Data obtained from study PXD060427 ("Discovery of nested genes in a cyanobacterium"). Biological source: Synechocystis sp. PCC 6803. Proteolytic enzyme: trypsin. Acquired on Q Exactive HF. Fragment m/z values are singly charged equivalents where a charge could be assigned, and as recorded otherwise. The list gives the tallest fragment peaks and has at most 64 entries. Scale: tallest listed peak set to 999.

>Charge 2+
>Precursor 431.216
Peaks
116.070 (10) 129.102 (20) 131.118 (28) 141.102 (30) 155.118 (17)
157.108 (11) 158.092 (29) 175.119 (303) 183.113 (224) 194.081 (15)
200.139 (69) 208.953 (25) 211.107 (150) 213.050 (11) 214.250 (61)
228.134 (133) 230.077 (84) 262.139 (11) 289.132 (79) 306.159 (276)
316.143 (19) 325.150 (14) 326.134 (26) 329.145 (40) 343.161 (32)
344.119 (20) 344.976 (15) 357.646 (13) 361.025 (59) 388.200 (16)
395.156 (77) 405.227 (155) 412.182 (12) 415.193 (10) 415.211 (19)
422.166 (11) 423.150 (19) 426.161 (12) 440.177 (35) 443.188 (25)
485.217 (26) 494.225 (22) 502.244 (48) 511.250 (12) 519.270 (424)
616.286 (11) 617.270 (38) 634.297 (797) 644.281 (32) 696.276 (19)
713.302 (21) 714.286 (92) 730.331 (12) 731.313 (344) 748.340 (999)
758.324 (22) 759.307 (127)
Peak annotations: y1 at 175.119 | y2 at 306.159 | y3 at 405.227 | y4 at 519.270 | y5 at 634.297 | y6 at 748.340 | b2 at 228.134 | b3 at 343.161 | y1-H2O at 157.108 | y1-NH3 at 158.092 | y2-NH3 at 289.132 | y3-NH3 at 388.200 | y4-NH3 at 502.244 | y5-H2O at 616.286 | y5-NH3 at 617.270 | y6-H2O at 730.331 | y6-NH3 at 731.313 | b2-NH3 at 211.107 | b3-H2O at 325.150 | b3-NH3 at 326.134 | b4-NH3 at 440.177 | a2 at 200.139 | ND internal at 230.077 | DNV internal at 329.145 | NDN internal at 344.119 | NDNV internal at 443.188
Possible peptides:
1. LNDNVMR | 99%
Theoretical neutral mass: 860.4174 Da
From protein: Small ribosomal subunit protein bS6 (rpsF, P73636)
Location: 83-89
Species: Synechocystis sp.
Measured neutral mass: 860.417 Da
Order not fixed by the main ion series: none